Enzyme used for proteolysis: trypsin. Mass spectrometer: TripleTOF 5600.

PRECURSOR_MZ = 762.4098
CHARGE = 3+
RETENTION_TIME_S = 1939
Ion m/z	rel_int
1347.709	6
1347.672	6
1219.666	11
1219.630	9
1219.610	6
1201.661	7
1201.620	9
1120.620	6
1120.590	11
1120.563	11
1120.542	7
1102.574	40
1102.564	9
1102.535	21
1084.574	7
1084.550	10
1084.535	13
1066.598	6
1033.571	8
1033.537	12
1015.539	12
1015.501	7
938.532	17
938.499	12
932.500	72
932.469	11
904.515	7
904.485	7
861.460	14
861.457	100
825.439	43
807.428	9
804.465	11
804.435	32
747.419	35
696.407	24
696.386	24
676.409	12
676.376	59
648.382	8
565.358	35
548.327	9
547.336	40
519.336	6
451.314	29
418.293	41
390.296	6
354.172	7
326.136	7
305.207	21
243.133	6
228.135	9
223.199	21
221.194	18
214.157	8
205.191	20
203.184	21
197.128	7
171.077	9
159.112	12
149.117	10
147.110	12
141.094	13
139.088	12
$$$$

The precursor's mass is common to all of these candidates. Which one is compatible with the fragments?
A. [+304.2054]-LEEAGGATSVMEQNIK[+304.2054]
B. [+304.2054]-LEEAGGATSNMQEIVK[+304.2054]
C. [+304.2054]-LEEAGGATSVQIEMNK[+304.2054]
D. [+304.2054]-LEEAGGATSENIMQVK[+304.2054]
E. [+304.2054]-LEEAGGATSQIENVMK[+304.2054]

Candidate C. Compare the matched b and y ions: 12 for A, 10 for B, 17 for C, 10 for D and 10 for E.

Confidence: 99%
Assignments: {"internal VQ": 228.14, "internal IE": 243.13, "a1": 390.30, "b1": 418.29, "y1": 451.31, "a2": 519.34, "b2": 547.34, "y2-NH3": 548.33, "y2": 565.36, "a3": 648.38, "b3": 676.38, "y3": 696.41, "b4": 747.42, "b5": 804.44, "y4-H2O": 807.43, "y4": 825.44, "b6": 861.46, "b7": 932.50, "y5": 938.53, "b8-H2O": 1015.54, "b8": 1033.54, "y6": 1066.60, "b9-H2O": 1102.56, "b9": 1120.59, "b10-H2O": 1201.62, "b10": 1219.63, "b11": 1347.71}